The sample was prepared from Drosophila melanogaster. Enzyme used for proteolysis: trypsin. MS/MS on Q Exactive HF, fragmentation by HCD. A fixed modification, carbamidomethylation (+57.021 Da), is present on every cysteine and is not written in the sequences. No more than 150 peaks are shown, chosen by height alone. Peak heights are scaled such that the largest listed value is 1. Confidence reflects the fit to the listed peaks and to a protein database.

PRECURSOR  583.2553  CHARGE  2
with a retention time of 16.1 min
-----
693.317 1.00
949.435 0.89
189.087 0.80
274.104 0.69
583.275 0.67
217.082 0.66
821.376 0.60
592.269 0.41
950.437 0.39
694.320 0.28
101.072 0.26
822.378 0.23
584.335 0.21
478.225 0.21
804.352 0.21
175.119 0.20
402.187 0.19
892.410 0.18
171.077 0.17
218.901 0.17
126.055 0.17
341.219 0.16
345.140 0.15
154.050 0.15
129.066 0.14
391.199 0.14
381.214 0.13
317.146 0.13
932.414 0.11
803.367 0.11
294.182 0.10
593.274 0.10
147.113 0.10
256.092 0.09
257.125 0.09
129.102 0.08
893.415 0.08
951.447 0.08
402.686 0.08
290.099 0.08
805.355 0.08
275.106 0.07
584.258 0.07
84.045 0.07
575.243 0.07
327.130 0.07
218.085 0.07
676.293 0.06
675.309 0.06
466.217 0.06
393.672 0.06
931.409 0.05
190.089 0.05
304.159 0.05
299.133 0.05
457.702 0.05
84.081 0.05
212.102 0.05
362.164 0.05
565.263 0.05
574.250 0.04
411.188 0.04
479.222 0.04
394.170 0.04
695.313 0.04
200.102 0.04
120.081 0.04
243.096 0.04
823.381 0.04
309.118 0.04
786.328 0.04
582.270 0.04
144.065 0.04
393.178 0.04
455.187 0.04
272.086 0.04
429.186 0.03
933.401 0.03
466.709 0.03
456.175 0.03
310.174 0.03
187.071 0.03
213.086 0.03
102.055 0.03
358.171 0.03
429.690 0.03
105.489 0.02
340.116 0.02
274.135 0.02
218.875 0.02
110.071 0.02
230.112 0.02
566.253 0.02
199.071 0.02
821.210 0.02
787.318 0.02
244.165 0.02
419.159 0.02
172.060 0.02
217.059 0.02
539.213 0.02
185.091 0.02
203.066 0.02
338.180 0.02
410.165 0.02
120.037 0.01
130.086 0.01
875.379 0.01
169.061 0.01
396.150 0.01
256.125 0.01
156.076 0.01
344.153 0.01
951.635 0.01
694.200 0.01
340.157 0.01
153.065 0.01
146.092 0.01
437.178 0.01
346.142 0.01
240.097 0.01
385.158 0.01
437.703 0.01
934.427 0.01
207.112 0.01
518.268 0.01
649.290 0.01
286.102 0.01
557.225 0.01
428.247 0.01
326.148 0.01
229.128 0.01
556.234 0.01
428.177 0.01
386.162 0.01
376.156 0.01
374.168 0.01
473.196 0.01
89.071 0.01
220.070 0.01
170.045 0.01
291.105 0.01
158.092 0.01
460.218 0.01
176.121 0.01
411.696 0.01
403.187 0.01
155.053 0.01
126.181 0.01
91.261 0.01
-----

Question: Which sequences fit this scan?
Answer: SEGAQTNSSER - 0.99

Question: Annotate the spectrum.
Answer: immonium E-H2O 84.05, immonium Q 101.07, immonium E 102.06, internal GA 129.07, y1-NH3 158.09, internal EG-H2O 169.06, y1 175.12, y1 M+1 176.12, internal EG 187.07, a2 189.09, a2 M+1 190.09, b2-H2O 199.07, internal AQ 200.10, internal QT-H2O 212.10, b2 217.08, b2 M+1 218.09, internal QT 230.11, b3-H2O 256.09, internal GAQ 257.13, b3 274.10, b3 M+1 275.11, y2 304.16, a4 317.15, b4-H2O 327.13, b4 345.14, b4 M+1 346.14, internal GAQT 358.17, y3-NH3 374.17, y7-H2O++ 402.19, y7-H2O++ M+1 402.69, y7-H2O++ M+2 403.19, y7++ 411.19, y8-H2O++ 437.70, b5-H2O 455.19, b5-NH3 456.18, y4-H2O 460.22, y9-H2O++ 466.22, y9-NH3++ 466.71, b5 473.20, y4 478.23, b6-H2O 556.23, b6-NH3 557.23, b6 574.25, y5-NH3 575.24, y5 592.27, y5 M+1 593.27, y6-H2O 675.31, y6-NH3 676.29, y6 693.32, y6 M+1 694.32, y7-H2O 803.37, y7-NH3 804.35, y7-NH3 M+1 805.36, y7 821.38, y7 M+1 822.38, y7 M+2 823.38, y8-NH3 875.38, y8 892.41, y8 M+1 893.42, y9-NH3 932.41, y9 949.44, y9 M+1 950.44, y9 M+2 951.45

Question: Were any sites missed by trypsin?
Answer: Missed sites: 0.

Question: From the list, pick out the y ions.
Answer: y1, y2, y4, y5, y6, y7, y8 and y9.

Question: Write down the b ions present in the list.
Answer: b2, b3, b4, b5 and b6.

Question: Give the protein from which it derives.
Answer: Krueppel homolog 2 (Kr-h2, Q9V447), residues 11 to 21.